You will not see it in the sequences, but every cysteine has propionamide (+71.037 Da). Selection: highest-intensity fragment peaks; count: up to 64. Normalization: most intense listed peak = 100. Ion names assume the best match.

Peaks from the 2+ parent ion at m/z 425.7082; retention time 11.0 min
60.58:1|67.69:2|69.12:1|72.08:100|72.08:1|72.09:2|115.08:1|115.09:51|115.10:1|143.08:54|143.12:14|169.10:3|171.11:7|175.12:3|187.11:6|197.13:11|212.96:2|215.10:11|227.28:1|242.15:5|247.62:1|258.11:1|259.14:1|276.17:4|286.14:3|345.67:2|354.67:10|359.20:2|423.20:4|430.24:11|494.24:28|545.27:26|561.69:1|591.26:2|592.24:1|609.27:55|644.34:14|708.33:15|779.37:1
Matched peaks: 72.08 imm. V | 115.09 a2 | 143.08 b2 | 143.12 internal AV-CO | 171.11 internal AV | 175.12 y1 | 187.11 internal VD-CO | 215.10 internal VD | 242.15 b3 | 247.62 y4^2 | 259.14 y2-NH3 | 276.17 y2 | 286.14 internal AVD | 345.67 y6-H2O^2 | 354.67 y6^2 | 359.20 y3-CH4SO | 423.20 y3 | 430.24 y4-CH4SO | 494.24 y4 | 545.27 y5-CH4SO | 591.26 y5-H2O | 592.24 y5-NH3 | 609.27 y5 | 644.34 y6-CH4SO | 708.33 y6 | 779.37 y7
Ranked matches:
* AAVDAM[+15.9949]TR	0.99
Elemental formula: C33H59N11O13S | Calculated mass: 849.4015 Da | Error: +0.5 ppm | Share of listed intensity explained: 94% | Cleavages seen: 7 of 7 | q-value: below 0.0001 | Protein's organism: Bos taurus | Observed mass: 849.402 Da | Order not shown by the fragments: none

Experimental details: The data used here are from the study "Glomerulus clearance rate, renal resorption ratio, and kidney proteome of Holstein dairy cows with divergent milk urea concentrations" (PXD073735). Species: Bos taurus. Recorded for this sample: strain: German Holstein; material: kidney cortex and medulla; medium: total mixed ration, 15% crude protein. The digest was prepared with trypsin. Source instrument: Q Exactive HF.